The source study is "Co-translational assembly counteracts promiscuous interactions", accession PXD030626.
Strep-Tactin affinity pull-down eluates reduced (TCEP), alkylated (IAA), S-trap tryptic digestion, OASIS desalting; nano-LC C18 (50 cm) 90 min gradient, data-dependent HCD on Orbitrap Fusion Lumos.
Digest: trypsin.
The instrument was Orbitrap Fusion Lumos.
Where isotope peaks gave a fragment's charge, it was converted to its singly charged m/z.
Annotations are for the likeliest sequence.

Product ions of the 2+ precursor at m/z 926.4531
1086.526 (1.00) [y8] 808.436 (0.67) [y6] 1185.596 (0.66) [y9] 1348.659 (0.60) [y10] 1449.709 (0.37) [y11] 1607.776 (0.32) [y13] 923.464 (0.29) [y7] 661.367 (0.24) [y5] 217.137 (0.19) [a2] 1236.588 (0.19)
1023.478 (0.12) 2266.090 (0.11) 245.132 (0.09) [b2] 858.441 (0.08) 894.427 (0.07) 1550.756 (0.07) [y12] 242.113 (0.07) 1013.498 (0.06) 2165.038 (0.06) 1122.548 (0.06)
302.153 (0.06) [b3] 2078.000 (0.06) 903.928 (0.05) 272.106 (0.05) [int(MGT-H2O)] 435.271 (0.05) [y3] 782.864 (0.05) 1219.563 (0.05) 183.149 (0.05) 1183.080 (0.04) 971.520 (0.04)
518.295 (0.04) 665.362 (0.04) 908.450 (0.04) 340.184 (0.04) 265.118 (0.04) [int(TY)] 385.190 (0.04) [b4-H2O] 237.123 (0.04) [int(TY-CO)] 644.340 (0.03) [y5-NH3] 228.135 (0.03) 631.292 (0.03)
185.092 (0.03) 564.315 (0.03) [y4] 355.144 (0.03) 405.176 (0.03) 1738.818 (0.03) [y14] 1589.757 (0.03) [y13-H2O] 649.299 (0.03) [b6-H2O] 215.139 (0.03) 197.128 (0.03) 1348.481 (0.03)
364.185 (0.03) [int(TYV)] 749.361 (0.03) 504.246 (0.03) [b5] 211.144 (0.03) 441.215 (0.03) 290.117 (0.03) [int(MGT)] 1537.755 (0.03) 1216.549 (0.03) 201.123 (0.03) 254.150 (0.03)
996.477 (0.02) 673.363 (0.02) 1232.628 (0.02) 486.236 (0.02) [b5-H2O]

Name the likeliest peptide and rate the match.
LMGTTYVYDFPELFR - 99%

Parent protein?
Acetyl-CoA carboxylase (ACC1, Q00955), residues 1502 to 1516.

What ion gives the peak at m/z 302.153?
At m/z 302.153 the ion is b3, which denotes the first 3 residues (LMG), charge 1+.